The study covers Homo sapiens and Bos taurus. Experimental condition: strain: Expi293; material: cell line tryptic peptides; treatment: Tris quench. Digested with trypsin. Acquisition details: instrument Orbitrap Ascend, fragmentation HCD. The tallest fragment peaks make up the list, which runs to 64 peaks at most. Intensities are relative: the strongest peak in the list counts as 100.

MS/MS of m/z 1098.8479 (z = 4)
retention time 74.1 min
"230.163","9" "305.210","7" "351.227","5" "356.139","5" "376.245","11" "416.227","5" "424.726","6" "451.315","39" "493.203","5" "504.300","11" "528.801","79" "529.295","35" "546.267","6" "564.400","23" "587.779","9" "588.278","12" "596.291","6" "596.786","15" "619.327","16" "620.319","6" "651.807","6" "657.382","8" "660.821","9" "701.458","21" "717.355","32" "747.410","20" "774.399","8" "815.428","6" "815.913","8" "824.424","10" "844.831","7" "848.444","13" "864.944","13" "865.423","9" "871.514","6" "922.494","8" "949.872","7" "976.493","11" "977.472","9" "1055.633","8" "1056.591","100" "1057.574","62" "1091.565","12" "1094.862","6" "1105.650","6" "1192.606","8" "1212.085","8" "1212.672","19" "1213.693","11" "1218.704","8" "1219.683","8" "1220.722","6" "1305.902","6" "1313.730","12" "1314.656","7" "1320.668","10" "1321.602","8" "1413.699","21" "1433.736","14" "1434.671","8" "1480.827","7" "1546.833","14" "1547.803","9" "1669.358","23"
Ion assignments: cleaved tag (305.210); y3^2 (351.227); b1 (376.245); y1 (451.315); int(PEEH) (493.203); b2 (504.300); y6^2 (528.801); y2 (564.400); b3 (619.327); y9^2 (657.382); y3 (701.458); b4 (747.410); b5 (848.444); y13^2 (871.514); b6 (976.493); y6 (1056.591); y8 (1212.672); y9 (1313.730); b10 (1433.736); b11 (1546.833)
Peptide matches:
  (+304.21)-AQDQTQDTQLITVDEK(+304.21)LDITTLTGVPEEHIK(+304.21) | probable, 90%
PTMs: a TMTpro tag on the N-terminus, a TMTpro tag on K16 and a TMTpro tag on K31
Molecular formula: C173[13C]21H322N42[15N]6O65
Monoisotopic mass: 4391.3893 Da
Bond coverage: 15 of 30
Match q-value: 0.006
Source protein: NADH dehydrogenase [ubiquinone] iron-sulfur protein 4, mitochondrial (NDUFS4, O43181)
Species: Homo sapiens
Neutral mass: 4391.362 Da